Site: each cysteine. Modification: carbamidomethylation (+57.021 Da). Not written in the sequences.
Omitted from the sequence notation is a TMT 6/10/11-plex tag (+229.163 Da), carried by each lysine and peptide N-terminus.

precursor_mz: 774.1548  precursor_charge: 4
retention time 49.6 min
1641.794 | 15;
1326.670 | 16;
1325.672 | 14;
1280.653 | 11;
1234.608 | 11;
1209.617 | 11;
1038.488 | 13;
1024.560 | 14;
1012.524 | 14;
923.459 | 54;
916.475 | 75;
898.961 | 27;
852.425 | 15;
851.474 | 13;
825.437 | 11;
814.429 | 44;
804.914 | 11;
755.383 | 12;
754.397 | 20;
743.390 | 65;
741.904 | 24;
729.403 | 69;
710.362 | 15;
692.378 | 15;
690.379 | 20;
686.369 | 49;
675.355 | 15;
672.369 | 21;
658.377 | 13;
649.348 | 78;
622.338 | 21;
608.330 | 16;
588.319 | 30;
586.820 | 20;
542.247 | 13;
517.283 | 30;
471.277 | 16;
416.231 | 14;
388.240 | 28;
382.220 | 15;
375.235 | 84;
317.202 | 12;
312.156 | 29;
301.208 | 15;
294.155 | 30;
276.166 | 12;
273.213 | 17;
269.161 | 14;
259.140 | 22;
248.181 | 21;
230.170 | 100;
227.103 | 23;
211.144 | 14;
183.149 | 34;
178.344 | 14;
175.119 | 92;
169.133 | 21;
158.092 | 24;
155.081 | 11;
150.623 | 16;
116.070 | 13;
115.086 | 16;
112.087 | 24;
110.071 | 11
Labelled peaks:
175.119: y1 +R
276.166: y2 +T
375.235: y3 +V
690.379: y6 +VTD
916.475: y8 +PE
649.348: y12 2+
804.914: y15 2+ +PVD
301.208: b1 +A
388.240: b2 +S
517.283: b3 +E
588.319: b4 +A
675.355: b5 +S
416.231: b6 2+ +R
586.820: b9 2+ +PIM
622.338: b10 2+ +A
686.369: b11 2+ +Q
743.390: b12 2+ +N
898.961: b15 2+ +PVD
158.092: y1-NH3
259.140: y2-NH3
672.369: y6-H2O
1209.617: y11-NH3
1280.653: y12-NH3
814.429: b6-NH3
1024.560: b8-NH3
273.213: a1
155.081: internal PG
183.149: internal PI-CO
211.144: internal PI
227.103: internal PE
312.156: internal PVD
382.220: internal APGR
542.247: internal PEVTD
112.087: immonium R-NH3
230.170: intact tag
Shortlist:
* ASEASRPIMAQNPVDAPGRPEVTDVTR (very high)
Molecular formula: C127[13C]4H218N39[15N]O44S | Mass error: +0.8 ppm | Matched intensity: 67% | Bonds covered: 16 of 26 | Protein: Titin (TTN, Q8WZ42) | Protein positions: 29853-29879 | Protein's organism: Homo sapiens | Observed mass: 3092.590 Da | Residues the ladder does not order: P7-M9, P13-D15, A16-R19, P20-E21, V22-D24

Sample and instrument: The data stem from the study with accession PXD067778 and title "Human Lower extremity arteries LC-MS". The sample was taken from Homo sapiens. Conditions of this sample: material: lower extremity artery. Protein digestion was performed with trypsin. Fragment spectra were generated by HCD and measured on TripleTOF 5600.